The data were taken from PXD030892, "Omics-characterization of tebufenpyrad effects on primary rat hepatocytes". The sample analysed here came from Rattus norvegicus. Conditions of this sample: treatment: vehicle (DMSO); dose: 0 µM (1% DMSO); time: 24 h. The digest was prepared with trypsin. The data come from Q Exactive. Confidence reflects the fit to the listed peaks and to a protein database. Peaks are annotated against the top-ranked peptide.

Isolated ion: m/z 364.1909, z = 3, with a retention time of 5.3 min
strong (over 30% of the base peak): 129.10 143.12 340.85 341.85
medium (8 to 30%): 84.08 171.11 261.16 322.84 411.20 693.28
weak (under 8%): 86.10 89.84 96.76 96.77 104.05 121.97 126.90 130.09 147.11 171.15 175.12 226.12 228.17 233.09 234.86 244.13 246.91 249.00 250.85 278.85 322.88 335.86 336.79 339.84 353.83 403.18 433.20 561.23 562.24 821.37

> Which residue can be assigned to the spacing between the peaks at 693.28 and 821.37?
Gap: 128.09 | Match: lysine (K) | Residue mass: 128.09

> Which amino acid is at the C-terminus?
Lysine, symbol K.

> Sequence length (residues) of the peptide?
It has 10 residues.

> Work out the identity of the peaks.
  147.11 y1+
  261.16 y2+
  433.20 y4+
  562.24 y5+
  693.28 y6+
  821.37 y7+
  411.20 y7++
  171.11 b2+
  129.10 y1-H2O+
  130.09 y1-NH3+
  244.13 y2-NH3+
  143.12 a2+
  84.08 K-NH3 immonium
  104.05 M immonium

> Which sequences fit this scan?
1. AVVKMEGDNK, probability 99%

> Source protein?
Fatty acid-binding protein, liver (Fabp1, P02692), residues 81 to 90.

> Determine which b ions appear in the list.
b2.